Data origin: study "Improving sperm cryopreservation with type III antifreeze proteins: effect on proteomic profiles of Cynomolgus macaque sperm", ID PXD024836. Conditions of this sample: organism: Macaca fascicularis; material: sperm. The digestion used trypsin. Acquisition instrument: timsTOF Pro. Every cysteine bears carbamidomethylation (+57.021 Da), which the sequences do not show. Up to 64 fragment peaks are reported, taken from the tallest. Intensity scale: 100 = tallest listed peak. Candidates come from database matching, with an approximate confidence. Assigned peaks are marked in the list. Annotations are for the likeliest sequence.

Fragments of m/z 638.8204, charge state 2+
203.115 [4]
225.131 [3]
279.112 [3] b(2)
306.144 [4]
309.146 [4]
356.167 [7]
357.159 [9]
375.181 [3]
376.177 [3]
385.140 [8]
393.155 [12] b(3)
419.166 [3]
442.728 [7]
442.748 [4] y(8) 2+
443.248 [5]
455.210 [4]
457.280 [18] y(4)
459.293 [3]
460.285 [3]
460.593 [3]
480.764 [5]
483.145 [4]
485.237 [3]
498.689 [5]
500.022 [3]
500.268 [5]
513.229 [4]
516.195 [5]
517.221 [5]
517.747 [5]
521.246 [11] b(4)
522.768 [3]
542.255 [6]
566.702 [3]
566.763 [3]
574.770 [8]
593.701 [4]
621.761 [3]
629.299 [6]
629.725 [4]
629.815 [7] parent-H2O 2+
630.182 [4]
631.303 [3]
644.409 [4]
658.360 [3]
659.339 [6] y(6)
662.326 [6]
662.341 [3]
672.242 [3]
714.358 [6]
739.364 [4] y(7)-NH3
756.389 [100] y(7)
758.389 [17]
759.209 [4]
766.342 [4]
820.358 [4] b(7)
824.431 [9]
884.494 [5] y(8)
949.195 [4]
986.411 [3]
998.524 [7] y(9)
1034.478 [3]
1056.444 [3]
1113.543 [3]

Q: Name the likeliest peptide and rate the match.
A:
1. FMNKPSDGRPK, 0.99